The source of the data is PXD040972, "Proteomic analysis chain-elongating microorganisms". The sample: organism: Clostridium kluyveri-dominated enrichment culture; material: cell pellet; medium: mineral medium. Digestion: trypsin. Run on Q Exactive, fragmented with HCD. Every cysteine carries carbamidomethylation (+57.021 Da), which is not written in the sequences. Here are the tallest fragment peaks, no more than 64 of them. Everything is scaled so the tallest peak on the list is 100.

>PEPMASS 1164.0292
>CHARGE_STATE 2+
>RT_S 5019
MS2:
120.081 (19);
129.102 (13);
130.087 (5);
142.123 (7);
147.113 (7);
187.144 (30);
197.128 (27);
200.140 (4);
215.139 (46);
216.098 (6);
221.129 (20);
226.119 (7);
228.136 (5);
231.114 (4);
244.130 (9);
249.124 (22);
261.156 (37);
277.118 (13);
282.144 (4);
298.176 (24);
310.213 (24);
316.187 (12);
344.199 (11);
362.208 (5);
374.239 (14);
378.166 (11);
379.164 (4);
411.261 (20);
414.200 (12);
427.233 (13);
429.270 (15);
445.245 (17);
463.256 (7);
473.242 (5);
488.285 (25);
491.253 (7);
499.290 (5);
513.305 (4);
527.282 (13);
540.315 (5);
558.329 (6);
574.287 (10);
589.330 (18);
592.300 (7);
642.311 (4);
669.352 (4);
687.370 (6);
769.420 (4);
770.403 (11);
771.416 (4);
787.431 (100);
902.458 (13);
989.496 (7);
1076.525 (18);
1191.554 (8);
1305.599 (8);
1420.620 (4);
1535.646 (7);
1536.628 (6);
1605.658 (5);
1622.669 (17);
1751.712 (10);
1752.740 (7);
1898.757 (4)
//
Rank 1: ITLTFESDDNDSSDPTTNINK
Posterior probability: 0.99
Elemental formula: C96H151N25O42; Mass error: -0.4 ppm; Share of listed intensity explained: 86%; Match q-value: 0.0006; Measured neutral mass: 2326.044 Da; Residues whose order the peaks leave open: I1-T2, L3-T4, P15-T16
Fragment matches: 120.08: imm F, 129.10: y1-18, 130.09: y1-17, 147.11: y1, 187.14: a2, 197.13: b2-18, 200.14: internal NI-28, 215.14: b2, 216.10: internal TN, 221.13: internal TF-28, 228.14: internal NI, 231.11: internal TF-18, 244.13: y2-17, 249.12: internal TF, 261.16: y2, 277.12: internal FE, 298.18: internal TLT-18, 310.21: b3-18, 316.19: internal TLT, 344.20: internal LTF-18, 362.21: internal LTF, 374.24: y3, 378.17: internal TFE, 411.26: b4-18, 414.20: internal PTTN, 429.27: b4, 463.26: internal TLTF, 488.29: y4, 491.25: internal LTFE, 527.28: internal PTTNI, 558.33: b5-18, 589.33: y5, 687.37: b6-18, 769.42: y7-18, 770.40: y7-17, 787.43: y7, 902.46: y8, 989.50: y9, 1076.53: y10, 1191.55: y11, 1305.60: y12, 1420.62: y13, 1535.65: y14, 1605.66: y15-17, 1622.67: y15, 1751.71: y16